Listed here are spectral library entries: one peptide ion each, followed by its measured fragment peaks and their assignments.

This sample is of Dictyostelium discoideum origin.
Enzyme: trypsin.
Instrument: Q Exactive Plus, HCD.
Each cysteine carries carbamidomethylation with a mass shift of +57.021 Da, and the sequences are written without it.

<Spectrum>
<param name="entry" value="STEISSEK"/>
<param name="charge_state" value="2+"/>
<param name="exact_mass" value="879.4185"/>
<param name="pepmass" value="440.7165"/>
<x>129.066 129.102 130.086 140.070 143.082 147.113 161.092 171.077 171.150 189.087 197.128 199.072 215.139 226.873 231.097 244.885 245.007 258.145 269.896 272.123 276.157 286.105 293.311 300.117 312.156 318.131 340.868 345.873 363.188 392.180 397.206 431.712 434.221 434.897 450.219 508.769 563.304 674.338 692.345 793.397</x>
<int>409 2402 1291 356 3549 2315 4943 3518 560 5068 662 493 593 385 747 363 355 1728 2158 613 611 457 352 2499 403 1215 491 2705 2113 403 746 6088 511 544 5493 1398 5082 1538 9999 442</int>
<ion>"" "y1-H2O" "y1-NH3" "" "" "y1" "a2" "b2-H2O" "" "b2" "" "" "" "" "TE internal" "" "" "y2-H2O" "" "" "y2" "" "" "b3-H2O" "" "b3" "" "" "y3" "" "y7++" "prec-H2O++" "" "" "y4" "" "y5" "y6-H2O" "y6" "y7"</ion>
</Spectrum>
Certainty: 0.99

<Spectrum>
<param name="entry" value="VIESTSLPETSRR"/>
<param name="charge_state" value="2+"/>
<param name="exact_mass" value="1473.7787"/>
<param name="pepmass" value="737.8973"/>
<x>171.076 175.119 185.165 213.160 227.103 243.134 258.108 318.008 328.151 342.203 373.203 384.977 393.001 426.987 468.998 519.300 554.260 562.024 567.298 571.281 589.298 604.032 605.045 631.815 668.336 685.363 688.352 688.864 716.381 728.369 728.892 729.383 745.393 928.489 1106.539 1116.566 1203.598 1245.607 1262.634 1318.691</x>
<int>1031 6750 9999 5145 594 1947 1466 736 654 845 839 2539 586 3654 726 841 671 4621 4254 700 1759 3041 998 1385 578 988 703 677 873 5444 1588 3533 2744 639 703 609 613 936 616 734</int>
<ion>"" "y1" "a2" "b2" "PE internal" "IE internal" "" "" "PET internal" "b3" "y6++" "" "" "" "" "y4" "" "" "y10++" "PETSR internal" "" "" "" "y11++" "" "" "" "" "" "y6-NH3" "prec-H2O++" "prec-NH3++" "y6" "y8-NH3" "" "y10-NH3" "" "y11-NH3" "y11" ""</ion>
</Spectrum>
Certainty: 0.99